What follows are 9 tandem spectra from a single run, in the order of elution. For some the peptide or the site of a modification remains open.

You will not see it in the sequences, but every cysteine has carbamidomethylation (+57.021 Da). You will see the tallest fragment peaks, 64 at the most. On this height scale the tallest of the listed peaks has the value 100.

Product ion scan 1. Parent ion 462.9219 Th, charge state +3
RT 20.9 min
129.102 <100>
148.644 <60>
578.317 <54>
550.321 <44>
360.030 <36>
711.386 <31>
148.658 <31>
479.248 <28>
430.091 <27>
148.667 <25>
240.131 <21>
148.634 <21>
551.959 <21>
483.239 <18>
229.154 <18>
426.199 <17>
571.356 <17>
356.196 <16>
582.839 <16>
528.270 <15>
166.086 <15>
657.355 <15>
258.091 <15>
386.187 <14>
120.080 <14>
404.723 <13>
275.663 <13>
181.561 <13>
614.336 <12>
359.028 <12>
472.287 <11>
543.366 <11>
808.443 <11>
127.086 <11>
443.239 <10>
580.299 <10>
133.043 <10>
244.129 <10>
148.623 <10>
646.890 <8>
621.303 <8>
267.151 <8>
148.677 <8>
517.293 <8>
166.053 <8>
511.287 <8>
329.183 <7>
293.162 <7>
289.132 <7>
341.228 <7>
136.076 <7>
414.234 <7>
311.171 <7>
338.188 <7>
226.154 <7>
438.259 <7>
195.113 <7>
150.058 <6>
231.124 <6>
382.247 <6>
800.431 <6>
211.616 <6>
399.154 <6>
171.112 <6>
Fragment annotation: 133.04 = imm C(cam), 211.62 = b3^2, 229.15 = y2, 231.12 = b4-18^2, 240.13 = b4^2, 267.15 = b2-18, 329.18 = b6-18^2, 338.19 = b6^2, 356.20 = y6^2, 386.19 = int PCK, 404.72 = y7^2, 479.25 = b4, 483.24 = int PPCK, 550.32 = a5, 578.32 = b5, 614.34 = y5, 657.36 = b6-18, 711.39 = y6, 808.44 = y7
Leading candidate: QRHGVPPPCKPL via the M+1 peak
Reliability: very high, 99%
Modified residues: only the fixed ones; Source protein: Tyrosine-protein phosphatase non-receptor type 23 (PTPN23, Q9H3S7); Position in protein: 1458-1469

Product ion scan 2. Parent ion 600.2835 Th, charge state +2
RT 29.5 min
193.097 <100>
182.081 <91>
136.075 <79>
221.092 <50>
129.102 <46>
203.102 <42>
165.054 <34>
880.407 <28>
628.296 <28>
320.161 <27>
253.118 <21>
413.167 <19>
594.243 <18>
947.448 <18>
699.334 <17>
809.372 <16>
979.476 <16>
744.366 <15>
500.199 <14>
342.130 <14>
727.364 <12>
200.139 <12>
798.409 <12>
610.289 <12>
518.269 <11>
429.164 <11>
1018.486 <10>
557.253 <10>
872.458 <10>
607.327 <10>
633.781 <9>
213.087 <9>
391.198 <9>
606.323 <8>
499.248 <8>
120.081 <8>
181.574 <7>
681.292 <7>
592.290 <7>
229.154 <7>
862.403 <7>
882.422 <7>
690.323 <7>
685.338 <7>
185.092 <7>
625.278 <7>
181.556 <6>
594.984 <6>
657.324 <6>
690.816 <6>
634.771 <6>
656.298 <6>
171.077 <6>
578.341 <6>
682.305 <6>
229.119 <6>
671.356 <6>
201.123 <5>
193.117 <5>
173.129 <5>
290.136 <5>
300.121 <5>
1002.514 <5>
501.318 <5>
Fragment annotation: 136.08 = imm Y, 182.08 = y1, 185.09 = int SP, 193.10 = a2, 200.14 = int AK, 213.09 = int PD, 221.09 = b2, 253.12 = y2, 300.12 = int SPD, 320.16 = b3, 342.13 = int PDE, 391.20 = b4, 413.17 = int PDEA, 429.16 = int SPDE, 594.24 = y5, 606.32 = b6, 809.37 = y7, 862.40 = y8-18, 880.41 = y8, 947.45 = b9, 979.48 = y9, 1018.49 = b10
Leading candidate: GYVAKSPDEAY
Reliability: very high, 99%
Modified residues: none; Source protein: Succinate--CoA ligase [ADP-forming] subunit beta, mitochondrial (SUCLA2, Q9P2R7); Position in protein: 74-84

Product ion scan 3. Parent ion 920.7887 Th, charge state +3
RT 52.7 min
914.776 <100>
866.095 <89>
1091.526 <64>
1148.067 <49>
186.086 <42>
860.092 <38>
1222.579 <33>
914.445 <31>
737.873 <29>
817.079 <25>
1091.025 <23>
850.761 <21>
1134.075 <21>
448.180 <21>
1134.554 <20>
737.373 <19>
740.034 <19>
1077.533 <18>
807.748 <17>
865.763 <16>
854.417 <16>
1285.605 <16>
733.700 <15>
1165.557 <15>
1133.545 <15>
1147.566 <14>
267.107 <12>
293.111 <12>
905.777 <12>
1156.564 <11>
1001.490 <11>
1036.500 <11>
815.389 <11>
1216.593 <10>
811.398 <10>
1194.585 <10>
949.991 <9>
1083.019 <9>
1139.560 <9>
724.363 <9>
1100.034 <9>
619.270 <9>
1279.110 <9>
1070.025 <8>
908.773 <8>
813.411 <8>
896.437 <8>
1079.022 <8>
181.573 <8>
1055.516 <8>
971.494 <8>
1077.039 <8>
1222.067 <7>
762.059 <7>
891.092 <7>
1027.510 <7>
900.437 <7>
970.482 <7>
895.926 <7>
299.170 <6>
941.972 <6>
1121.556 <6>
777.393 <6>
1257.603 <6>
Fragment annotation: 186.09 = b2, 293.11 = y2-18, 299.17 = b3, 448.18 = y3, 737.37 = y12^2, 737.87 = y12^2 isotope, 813.41 = b15^2, 895.93 = y15^2, 896.44 = y23^3, 914.45 = parent-17^3, 914.78 = parent-17^3 isotope, 1036.50 = y18-17^2, 1055.52 = b10, 1091.03 = b20-17^2, 1091.53 = b20-17^2 isotope, 1100.03 = y19-18^2, 1147.57 = b21-17^2, 1148.07 = b21-17^2 isotope, 1156.56 = b11, 1222.07 = y21-17^2, 1222.58 = y21-17^2 isotope, 1257.60 = a12, 1285.61 = b12
Leading candidate: ANLNEQAARSTEAIRASREEIHEY via the M+2 peak
Reliability: high, 90%
Modified residues: none; Source protein: Alpha-internexin (INA, Q16352); Position in protein: 292-315

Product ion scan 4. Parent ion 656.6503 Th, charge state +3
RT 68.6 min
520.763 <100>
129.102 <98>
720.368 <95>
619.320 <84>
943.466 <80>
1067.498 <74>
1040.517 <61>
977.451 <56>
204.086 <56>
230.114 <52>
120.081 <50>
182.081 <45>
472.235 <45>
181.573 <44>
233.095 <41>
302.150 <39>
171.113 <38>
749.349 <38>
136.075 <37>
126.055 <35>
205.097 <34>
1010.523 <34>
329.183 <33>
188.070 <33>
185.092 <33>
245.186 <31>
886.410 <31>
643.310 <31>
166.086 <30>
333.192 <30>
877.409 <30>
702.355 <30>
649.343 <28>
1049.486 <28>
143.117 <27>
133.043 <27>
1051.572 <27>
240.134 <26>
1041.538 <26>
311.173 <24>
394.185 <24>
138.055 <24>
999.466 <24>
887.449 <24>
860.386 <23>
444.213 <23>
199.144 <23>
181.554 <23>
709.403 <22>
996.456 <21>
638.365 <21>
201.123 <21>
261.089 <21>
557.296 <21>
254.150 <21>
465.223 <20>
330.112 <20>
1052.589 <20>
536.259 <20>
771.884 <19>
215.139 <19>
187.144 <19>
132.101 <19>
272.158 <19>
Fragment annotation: 133.04 = imm C(cam), 136.08 = imm Y, 205.10 = y1, 333.19 = y2, 619.32 = b5, 702.36 = b6-18, 720.37 = b6, 749.35 = y6, 860.39 = y7-17, 877.41 = y7, 977.45 = b8
Leading candidate: RAIYDTPCIQAESEKW via the M+1 peak
Reliability: high, 90%
Modified residues: only the fixed ones; Source protein: 26S proteasome non-ATPase regulatory subunit 12 (PSMD12, O00232); Position in protein: 248-263

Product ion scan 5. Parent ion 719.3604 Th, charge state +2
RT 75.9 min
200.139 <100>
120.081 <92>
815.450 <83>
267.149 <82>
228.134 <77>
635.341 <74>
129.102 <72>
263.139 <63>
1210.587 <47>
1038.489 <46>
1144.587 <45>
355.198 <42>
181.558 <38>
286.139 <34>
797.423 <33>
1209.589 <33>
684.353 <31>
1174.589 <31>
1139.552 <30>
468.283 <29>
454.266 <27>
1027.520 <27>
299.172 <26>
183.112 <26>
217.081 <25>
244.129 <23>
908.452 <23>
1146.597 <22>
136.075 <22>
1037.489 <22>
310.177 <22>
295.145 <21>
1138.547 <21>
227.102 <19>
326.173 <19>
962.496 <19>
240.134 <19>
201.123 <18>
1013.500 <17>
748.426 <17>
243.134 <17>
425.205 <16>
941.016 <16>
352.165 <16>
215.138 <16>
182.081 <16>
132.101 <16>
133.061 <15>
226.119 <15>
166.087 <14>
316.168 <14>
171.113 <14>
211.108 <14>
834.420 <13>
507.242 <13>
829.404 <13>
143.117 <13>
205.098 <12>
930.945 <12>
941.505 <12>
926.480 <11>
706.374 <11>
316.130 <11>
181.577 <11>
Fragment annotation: 136.08 = imm Y, 182.08 = y1, 200.14 = a2, 211.11 = b2-17, 228.13 = b2, 299.17 = b3, 310.18 = y2, 326.17 = int PLD, 425.21 = y3, 454.27 = int PLDK, 635.34 = y5, 748.43 = y6, 908.45 = y7, 1037.49 = y8, 1038.49 = y8 isotope, 1138.55 = y9, 1139.55 = y9 isotope, 1209.59 = y10, 1210.59 = y10 isotope
Leading candidate: NLATECLPLDKY via the M+1 peak
Reliability: very high, 99%
Modified residues: only the fixed ones; Source protein: tRNA methyltransferase 10 homolog C (TRMT10C, Q7L0Y3); Position in protein: 330-341

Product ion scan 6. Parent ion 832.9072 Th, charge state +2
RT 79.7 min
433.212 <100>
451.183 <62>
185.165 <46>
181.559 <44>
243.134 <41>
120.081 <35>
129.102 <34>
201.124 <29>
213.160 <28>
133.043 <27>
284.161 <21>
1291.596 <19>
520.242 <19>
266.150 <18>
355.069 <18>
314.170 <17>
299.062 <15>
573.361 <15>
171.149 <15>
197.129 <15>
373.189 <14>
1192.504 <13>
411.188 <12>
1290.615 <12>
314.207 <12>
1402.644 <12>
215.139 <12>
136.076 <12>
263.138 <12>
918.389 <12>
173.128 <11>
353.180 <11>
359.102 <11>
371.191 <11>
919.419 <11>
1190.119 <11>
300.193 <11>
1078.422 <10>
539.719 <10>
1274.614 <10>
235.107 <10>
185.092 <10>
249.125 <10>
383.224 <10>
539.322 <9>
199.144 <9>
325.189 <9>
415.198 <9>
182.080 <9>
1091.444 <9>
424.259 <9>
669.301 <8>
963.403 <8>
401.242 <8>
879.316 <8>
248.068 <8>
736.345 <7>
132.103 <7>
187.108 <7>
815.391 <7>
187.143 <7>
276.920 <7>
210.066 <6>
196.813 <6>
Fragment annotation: 132.10 = y1, 133.04 = imm C(cam), 185.17 = a2, 213.16 = b2, 243.13 = y2-18, 373.19 = b3, 573.36 = y5, 963.40 = b8, 1091.44 = b9, 1274.61 = y11-17, 1291.60 = y11
Leading candidate: VLCSEENMQKALEL via the M+1 peak
Reliability: moderate, 70%

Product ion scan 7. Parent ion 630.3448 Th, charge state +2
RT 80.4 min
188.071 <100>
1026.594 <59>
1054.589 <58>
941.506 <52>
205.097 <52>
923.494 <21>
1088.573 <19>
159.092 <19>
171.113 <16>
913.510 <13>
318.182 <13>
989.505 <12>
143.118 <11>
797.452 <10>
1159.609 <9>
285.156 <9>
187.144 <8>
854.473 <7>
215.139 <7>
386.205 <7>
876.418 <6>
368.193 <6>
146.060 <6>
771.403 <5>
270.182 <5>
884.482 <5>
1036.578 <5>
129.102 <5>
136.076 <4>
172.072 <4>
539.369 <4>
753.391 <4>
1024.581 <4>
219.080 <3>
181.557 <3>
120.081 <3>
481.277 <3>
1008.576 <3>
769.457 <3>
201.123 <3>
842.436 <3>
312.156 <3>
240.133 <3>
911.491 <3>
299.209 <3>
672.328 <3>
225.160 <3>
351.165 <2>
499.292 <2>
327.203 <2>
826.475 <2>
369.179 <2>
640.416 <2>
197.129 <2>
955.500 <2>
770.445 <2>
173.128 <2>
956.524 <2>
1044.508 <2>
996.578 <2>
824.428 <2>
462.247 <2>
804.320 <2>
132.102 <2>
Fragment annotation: 143.12 = a2, 159.09 = imm W, 171.11 = b2, 173.13 = int SL-28, 201.12 = int SL, 205.10 = y1, 270.18 = b3, 318.18 = y2, 462.25 = b9-18^2, 539.37 = b5, 769.46 = a7, 797.45 = b7, 826.48 = a8, 854.47 = b8, 876.42 = y7, 913.51 = a9, 923.49 = b9-18, 941.51 = b9, 989.51 = y8, 1026.59 = a10, 1036.58 = b10-18, 1054.59 = b10, 1088.57 = y9, 1159.61 = y10
Leading candidate: VAVLREEGSLW via the M+1 peak
Reliability: very high, 99%
Modified residues: none; Source protein: Sodium-dependent proline transporter (SLC6A7, Q99884); Position in protein: 556-566

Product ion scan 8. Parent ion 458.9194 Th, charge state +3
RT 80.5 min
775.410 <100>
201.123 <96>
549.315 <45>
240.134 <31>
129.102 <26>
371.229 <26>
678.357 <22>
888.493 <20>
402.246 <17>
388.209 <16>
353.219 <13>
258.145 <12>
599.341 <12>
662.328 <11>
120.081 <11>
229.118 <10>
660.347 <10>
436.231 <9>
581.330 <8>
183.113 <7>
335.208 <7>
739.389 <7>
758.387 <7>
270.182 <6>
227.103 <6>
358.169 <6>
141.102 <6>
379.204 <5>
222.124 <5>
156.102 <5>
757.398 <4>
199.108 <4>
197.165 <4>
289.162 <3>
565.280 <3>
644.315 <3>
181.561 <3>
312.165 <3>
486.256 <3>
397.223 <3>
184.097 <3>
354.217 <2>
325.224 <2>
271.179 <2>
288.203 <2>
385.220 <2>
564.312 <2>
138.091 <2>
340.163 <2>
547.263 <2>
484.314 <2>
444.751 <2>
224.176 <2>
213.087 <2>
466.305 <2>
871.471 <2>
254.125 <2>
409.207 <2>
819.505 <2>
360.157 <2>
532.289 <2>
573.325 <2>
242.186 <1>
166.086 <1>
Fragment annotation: 120.08 = imm F, 199.11 = int PE-28, 201.12 = a2, 227.10 = int PE, 229.12 = b2, 240.13 = int EK-18, 242.19 = int KL, 258.15 = int EK, 271.18 = y2-17, 288.20 = y2, 353.22 = int LEK-18, 371.23 = int LEK, 379.20 = y6-18^2, 385.22 = y3-17, 388.21 = y6^2, 402.25 = y3, 444.75 = y7^2, 484.31 = int LEKL, 486.26 = b4, 532.29 = y4-17, 547.26 = int EFNR, 549.32 = y4, 564.31 = y9-18^2, 573.33 = y9^2, 581.33 = b5-18, 599.34 = b5, 644.32 = int PEFNR, 660.35 = y5-18, 678.36 = y5, 757.40 = y6-18, 758.39 = y6-17, 775.41 = y6, 871.47 = y7-17, 888.49 = y7
Leading candidate: DLEKLPEFNRL via the M+1 peak
Reliability: very high, 99%
Modified residues: none; Source protein: Nondiscriminating glutamyl-tRNA synthetase EARS2, mitochondrial (EARS2, Q5JPH6); Position in protein: 347-357

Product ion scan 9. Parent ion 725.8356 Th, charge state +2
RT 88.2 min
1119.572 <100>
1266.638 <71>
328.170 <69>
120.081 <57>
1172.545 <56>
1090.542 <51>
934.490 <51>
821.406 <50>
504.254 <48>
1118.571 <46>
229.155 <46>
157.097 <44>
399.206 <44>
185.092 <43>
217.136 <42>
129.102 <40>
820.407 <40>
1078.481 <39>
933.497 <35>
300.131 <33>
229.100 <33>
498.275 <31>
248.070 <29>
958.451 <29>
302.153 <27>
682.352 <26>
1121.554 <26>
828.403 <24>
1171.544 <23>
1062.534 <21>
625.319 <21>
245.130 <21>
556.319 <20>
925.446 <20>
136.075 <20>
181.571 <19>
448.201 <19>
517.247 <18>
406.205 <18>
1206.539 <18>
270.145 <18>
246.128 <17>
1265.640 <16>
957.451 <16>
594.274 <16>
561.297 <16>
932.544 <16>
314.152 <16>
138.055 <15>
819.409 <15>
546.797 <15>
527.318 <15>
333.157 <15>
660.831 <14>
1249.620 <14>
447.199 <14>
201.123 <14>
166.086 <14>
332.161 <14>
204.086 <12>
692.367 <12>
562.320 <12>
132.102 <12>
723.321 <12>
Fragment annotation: 120.08 = imm F, 217.14 = a2, 245.13 = b2, 302.15 = b3, 1078.48 = y9, 1206.54 = y11
Leading candidate: MIGAPDMAFPRMN
Reliability: moderate, 65%

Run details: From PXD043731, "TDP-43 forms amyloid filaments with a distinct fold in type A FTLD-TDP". Organism of origin: Homo sapiens. For digestion, chymotrypsin was used. Recorded with HCD fragmentation (instrument: Orbitrap Eclipse).